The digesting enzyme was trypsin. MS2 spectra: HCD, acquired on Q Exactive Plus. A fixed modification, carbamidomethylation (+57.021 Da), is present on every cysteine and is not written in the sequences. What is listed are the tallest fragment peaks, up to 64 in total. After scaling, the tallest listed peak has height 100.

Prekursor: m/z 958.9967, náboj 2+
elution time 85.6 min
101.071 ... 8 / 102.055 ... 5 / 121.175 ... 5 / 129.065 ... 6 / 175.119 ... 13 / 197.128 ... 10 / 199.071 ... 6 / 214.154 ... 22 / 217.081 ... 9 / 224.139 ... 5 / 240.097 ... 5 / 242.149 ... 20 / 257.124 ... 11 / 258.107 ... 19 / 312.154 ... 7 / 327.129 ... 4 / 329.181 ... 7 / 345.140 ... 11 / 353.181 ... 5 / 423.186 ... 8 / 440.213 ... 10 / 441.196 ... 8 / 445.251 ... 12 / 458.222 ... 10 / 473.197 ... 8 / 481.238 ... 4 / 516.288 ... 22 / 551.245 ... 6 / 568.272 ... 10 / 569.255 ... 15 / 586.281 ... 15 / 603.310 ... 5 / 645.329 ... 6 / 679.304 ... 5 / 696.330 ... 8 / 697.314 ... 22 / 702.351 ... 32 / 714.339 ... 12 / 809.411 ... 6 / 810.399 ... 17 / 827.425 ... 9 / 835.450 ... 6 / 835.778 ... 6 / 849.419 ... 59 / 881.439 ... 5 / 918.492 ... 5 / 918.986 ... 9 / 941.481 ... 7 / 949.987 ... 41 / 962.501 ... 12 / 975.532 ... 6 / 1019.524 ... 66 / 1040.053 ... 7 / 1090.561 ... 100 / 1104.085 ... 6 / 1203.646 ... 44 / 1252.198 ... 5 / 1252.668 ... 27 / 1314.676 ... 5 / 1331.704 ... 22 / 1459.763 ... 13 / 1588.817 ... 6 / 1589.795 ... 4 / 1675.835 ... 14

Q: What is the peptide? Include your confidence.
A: QLSEQQIAGIFGEAGNVR
Assignment confidence: very high, 99%

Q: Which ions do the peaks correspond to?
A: y11 at 1090.561; y10 at 1019.524; y8 at 849.419; y12 at 1203.646; parent-H2O 2+ at 949.987; y7 at 702.351; a2 at 214.154; y13 at 1331.704; b6-NH3 at 697.314; y5 at 516.288; b2 at 242.149; internal EQ at 258.107; b7-NH3 at 810.399; b5-NH3 at 569.255; b5 at 586.281; y16 at 1675.835; y1 at 175.119; y14 at 1459.763; b6 at 714.339; y9 at 962.501; y4 at 445.251; internal QQ at 257.124; internal SEQ at 345.140; b5-H2O at 568.272; b4-H2O at 440.213; b4 at 458.222; b7 at 827.425; internal SE at 217.081; internal SEQQ at 473.197; b6-H2O at 696.330; b4-NH3 at 441.196; a1 at 101.071; b3 at 329.181; b3-NH3 at 312.154; internal SE-H2O at 199.071; internal AG at 129.065; b7-H2O at 809.411; y15 at 1588.817; y6 at 645.329; b2-H2O at 224.139; internal EQ-H2O at 240.097; y13-NH3 at 1314.676; imm(E) at 102.055; b8-NH3 at 881.439; internal SEQ-H2O at 327.129